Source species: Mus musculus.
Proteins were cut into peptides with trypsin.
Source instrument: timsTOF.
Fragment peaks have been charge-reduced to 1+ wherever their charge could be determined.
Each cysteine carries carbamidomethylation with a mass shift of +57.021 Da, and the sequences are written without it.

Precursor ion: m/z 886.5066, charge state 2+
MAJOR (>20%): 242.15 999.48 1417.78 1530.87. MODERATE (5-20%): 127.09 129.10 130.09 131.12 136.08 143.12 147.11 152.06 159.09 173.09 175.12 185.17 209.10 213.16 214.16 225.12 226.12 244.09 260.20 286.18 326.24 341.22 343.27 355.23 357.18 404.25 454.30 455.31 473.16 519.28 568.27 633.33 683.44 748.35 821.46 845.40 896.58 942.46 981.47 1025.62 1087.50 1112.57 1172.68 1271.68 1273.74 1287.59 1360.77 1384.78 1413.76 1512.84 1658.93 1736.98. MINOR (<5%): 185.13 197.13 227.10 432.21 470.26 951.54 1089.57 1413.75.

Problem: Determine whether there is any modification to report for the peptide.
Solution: No, none to report.

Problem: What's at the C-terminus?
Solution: Lysine (K).

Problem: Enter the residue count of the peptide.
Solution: A total of 16 residues.

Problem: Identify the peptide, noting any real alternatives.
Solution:
1) IQIGSTFEGRPINVLK: 0.99

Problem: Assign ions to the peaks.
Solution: {"y1-H2O": 129.10, "y1-NH3": 130.09, "y1": 147.11, "int(VL-CO)": 185.17, "int(VL)": 213.16, "a2": 214.16, "b2-NH3": 225.12, "b2": 242.15, "y2": 260.20, "b3": 355.23, "y6": 683.44, "y15-NH3++": 821.46, "y8": 896.58, "y9": 1025.62, "b10": 1089.57, "y10": 1172.68, "y11": 1273.74, "y12": 1360.77, "b13": 1413.75, "y13": 1417.78, "b14": 1512.84, "y14": 1530.87, "y15": 1658.93}